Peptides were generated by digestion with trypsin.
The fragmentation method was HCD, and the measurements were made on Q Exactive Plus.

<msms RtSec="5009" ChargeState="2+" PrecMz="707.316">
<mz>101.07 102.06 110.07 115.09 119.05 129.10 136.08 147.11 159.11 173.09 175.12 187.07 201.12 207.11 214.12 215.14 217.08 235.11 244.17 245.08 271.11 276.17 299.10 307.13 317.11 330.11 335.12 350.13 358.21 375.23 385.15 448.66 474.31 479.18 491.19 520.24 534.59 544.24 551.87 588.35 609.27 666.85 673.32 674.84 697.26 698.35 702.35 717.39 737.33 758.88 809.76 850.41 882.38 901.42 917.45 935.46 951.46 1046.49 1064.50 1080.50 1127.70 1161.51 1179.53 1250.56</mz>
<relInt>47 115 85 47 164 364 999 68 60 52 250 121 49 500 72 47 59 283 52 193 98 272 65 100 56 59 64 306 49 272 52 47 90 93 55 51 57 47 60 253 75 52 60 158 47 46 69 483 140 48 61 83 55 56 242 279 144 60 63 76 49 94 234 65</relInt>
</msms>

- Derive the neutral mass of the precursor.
  That works out to 1412.617 Da: (m/z − 1.00728) × 2.

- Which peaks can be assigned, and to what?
  102.06 is imm E, 136.08 is imm Y, 175.12 is y1, 187.07 is int. AD, 201.12 is int. VT, 207.11 is a2, 214.12 is int. NV, 217.08 is int. DE-28, 235.11 is b2, 245.08 is int. DE, 276.17 is y2, 350.13 is b3, 358.21 is y3-17, 375.23 is y3, 474.31 is y4, 479.18 is b4, 588.35 is y5, 717.39 is y6, 917.45 is y7-18, 935.46 is y7, 1046.49 is y8-18, 1064.50 is y8, 1161.51 is y9-18, 1179.53 is y9, 1250.56 is y10

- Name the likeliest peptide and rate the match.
  YADEW(+31.99)ENVVTR
Confidence: good, 90%